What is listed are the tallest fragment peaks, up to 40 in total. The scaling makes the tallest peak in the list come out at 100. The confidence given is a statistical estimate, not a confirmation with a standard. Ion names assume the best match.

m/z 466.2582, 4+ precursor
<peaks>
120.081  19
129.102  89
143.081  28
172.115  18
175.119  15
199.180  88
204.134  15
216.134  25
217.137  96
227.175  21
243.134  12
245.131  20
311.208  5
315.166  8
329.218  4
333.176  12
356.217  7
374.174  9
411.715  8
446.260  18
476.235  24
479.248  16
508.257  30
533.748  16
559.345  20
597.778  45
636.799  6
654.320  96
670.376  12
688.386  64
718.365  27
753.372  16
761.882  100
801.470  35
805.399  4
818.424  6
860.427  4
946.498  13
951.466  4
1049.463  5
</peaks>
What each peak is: {"y1": 175.119, "y6++": 411.715, "y7": 951.466, "y7++": 476.235, "y8++": 533.748, "y9++": 597.778, "y10++": 654.320, "y11++": 718.365, "y11+++": 479.248, "y12++": 761.882, "y12+++": 508.257, "y13++": 818.424, "b2": 227.175, "y6-NH3": 805.399, "y8-NH3": 1049.463, "y12-NH3++": 753.372, "a2": 199.180, "internal-SK": 216.134, "internal-ISK-H2O": 311.208, "internal-ISK": 329.218, "F immonium": 120.081}
Best match: LLISKLQDEFENRTR
Confidence in the match: near certain, 99%
Elemental formula: C81H136N24O26 | Explained intensity: 54% | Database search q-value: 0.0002

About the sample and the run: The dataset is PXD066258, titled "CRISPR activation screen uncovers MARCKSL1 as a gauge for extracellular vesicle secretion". The analysed material came from Homo sapiens. Proteolysis was carried out with trypsin. Fragmentation | HCD.